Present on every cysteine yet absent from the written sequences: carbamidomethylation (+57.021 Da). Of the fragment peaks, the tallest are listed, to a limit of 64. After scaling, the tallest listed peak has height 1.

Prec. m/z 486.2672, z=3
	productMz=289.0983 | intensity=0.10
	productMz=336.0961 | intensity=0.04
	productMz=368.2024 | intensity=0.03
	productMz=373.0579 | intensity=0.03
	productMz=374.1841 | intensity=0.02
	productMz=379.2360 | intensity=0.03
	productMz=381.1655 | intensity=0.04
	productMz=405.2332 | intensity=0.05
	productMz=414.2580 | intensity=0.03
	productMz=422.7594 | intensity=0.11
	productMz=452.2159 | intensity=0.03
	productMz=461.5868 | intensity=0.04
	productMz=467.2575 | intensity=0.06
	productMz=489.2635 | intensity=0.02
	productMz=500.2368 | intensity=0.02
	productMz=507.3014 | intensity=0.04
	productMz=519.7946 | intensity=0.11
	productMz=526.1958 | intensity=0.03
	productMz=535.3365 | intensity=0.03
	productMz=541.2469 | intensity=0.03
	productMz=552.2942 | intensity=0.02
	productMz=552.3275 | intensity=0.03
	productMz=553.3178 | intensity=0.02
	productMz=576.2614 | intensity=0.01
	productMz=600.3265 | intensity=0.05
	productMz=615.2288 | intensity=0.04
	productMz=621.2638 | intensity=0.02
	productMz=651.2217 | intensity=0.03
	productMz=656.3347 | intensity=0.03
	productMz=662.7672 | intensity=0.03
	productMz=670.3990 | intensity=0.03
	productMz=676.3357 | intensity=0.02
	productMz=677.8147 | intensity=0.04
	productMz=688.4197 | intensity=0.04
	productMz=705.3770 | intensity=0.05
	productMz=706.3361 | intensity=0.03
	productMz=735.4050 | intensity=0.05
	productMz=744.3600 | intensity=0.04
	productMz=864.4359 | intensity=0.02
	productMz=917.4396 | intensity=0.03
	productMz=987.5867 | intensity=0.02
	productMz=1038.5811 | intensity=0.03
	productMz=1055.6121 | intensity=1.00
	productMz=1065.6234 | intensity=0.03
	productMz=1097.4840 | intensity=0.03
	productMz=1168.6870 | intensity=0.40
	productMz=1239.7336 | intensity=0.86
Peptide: GCAIPNRPGIFVR, probability 0.90
Formula: C64H105N21O16S
Monoisotopic mass: 1455.7769 Da
Mass error: +2.0 ppm
Matched intensity: 70%
Bond coverage: 6 of 12
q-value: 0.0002
Protein match: Hepatocyte growth factor (HGF, P14210)
Residues: 696-708
Taxon: Homo sapiens
Neutral mass: 1455.780 Da
Order taken from the database: P5-N6, P8-R13
Labelled peaks:
289.10: b3
368.20: int PNR
422.76: y7 2+
467.26: y12 3+
519.79: y9-NH3 2+
688.42: y6
1038.58: y9-NH3
1055.61: y9
1168.69: y10
1239.73: y11

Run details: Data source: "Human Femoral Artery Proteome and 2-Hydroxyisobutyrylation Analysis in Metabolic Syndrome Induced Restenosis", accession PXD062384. Sample: Homo sapiens. Digestion enzyme: trypsin. The data come from timsTOF Pro. The software merged each recognised isotope cluster into one peak at charge 1.